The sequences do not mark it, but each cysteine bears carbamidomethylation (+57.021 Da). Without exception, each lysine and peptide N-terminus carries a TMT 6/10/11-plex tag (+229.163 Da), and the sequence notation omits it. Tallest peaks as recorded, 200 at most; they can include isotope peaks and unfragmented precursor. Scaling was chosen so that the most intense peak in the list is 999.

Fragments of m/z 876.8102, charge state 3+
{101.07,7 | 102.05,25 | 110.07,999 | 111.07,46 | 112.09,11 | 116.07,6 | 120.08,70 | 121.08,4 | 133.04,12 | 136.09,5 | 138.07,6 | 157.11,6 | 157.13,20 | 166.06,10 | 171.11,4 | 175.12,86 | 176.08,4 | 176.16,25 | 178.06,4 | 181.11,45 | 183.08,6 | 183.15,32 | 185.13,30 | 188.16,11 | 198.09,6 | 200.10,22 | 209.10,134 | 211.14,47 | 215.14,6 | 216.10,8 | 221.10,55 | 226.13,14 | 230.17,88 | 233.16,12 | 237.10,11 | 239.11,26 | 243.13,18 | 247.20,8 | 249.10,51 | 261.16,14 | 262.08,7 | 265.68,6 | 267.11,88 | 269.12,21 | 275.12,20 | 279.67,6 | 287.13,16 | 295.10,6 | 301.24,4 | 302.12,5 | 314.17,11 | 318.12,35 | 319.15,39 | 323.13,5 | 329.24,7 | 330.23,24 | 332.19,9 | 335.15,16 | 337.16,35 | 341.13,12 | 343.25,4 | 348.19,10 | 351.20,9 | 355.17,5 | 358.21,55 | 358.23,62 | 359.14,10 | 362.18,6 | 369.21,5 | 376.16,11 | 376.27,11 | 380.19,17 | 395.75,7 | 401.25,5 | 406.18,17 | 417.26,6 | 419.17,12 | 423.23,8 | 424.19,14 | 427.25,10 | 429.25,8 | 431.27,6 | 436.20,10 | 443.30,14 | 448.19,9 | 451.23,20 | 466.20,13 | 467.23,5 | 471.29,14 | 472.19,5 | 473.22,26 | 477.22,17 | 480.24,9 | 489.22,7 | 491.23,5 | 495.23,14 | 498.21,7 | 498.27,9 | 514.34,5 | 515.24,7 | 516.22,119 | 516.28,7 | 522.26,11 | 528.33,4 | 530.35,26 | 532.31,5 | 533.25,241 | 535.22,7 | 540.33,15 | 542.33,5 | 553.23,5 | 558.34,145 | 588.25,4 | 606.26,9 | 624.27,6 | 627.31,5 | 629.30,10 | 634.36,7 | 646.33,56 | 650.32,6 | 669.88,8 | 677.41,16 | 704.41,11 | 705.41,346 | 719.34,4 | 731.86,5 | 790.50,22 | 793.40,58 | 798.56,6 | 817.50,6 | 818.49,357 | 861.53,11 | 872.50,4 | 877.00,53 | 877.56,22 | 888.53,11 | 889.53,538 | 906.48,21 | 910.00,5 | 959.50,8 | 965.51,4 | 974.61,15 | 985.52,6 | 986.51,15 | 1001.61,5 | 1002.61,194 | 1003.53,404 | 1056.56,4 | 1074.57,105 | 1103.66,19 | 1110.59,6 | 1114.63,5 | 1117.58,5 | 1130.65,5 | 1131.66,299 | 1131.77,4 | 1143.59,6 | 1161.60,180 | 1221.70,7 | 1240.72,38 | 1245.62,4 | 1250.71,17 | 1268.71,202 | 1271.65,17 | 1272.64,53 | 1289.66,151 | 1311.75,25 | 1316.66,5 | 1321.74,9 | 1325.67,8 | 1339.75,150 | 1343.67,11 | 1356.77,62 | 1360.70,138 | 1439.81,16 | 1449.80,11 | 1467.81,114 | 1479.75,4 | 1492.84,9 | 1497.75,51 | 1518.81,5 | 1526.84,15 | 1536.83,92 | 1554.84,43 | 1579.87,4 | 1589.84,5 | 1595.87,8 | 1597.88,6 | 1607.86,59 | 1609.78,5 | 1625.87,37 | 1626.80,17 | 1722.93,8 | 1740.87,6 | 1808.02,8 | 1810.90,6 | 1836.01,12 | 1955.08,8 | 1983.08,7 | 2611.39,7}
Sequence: QSIFIAIEHAQSAPLFIPTCR
Confidence in the match: very high
Other possibilities: none close
Calculated mass: 2627.4097 Da
Precursor mass error: -0.3 ppm
Explained intensity: 89%
Source protein: Thyroglobulin type-1 domain-containing protein (NEMVEDRAFT_v1g85161, A7RL42)
Protein positions: 144-164
Order not fixed by the main ion series: S2-I3
Interpreted peaks:
101.07	immonium Q
102.05	immonium E
110.07	immonium H
111.07	immonium H isotope
112.09	immonium R-NH3
120.08	immonium F
121.08	immonium F isotope
133.04	immonium C(cam)
157.11	y1-H2O
157.13	int. IA-CO
175.12	y1
181.11	int. HA-CO
183.15	int. PL-CO
185.13	int. IA
198.09	int. QS-H2O
200.10	int. AQ
209.10	int. HA
211.14	int. PL
215.14	int. IE-CO
216.10	int. QS
230.17	cleaved tag
233.16	int. IF-CO
239.11	int. EH-CO
243.13	int. IE
249.10	int. EH-H2O
261.16	int. IF
262.08	int. TC
267.11	int. EH
269.12	int. AQS-H2O
287.13	int. AQS
314.17	int. AIE
318.12	y2-NH3
330.23	a1
332.19	int. FIA
335.15	y2
337.16	int. HAQ
341.13	int. PTC-H2O
348.19	int. SIF
358.21	int. PLF
358.23	b1
359.14	int. PTC
362.18	int. IEH-H2O
369.21	int. SAPL
380.19	int. IEH
417.26	a2
419.17	y3-NH3
424.19	int. HAQS
427.25	b2-H2O
429.25	int. APLF
436.20	y3
451.23	int. AIEH
466.20	int. EHAQ
471.29	int. PLFI
515.24	y4-H2O
516.22	y4-NH3
530.35	a3
533.25	y4
540.33	b3-H2O
558.34	b3
629.30	y5-NH3
646.33	y5
677.41	a4
705.41	b4
790.50	a5
793.40	y6
818.49	b5
861.53	a6
872.50	b6-NH3
889.53	b6
906.48	y7
910.00	b15-NH3++
974.61	a7
985.52	y8-H2O
986.51	y8-NH3
1002.61	b7
1003.53	y8
1056.56	y9-H2O
1074.57	y9
1103.66	a8
1114.63	b8-NH3
1131.66	b8
1143.59	y10-H2O
1161.60	y10
1240.72	a9
1250.71	b9-H2O
1268.71	b9
1271.65	y11-H2O
1272.64	y11-NH3
1289.66	y11
1311.75	a10
1321.74	b10-H2O
1339.75	b10
1343.67	y12-NH3
1360.70	y12
1439.81	a11
1449.80	b11-H2O
1467.81	b11
1479.75	y13-H2O
1497.75	y13
1526.84	a12
1536.83	b12-H2O
1554.84	b12
1597.88	a13
1607.86	b13-H2O
1609.78	y14-NH3
1625.87	b13
1626.80	y14
1722.93	b14
1808.02	a15
1810.90	y16
1836.01	b15
1955.08	a16
1983.08	b16

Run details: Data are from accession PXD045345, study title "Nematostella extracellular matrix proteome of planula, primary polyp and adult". The analysed material came from Nematostella vectensis. Recorded for this sample: material: decellularized mesoglea (extracellular matrix). Digest: trypsin. Acquisition was done on Q Exactive.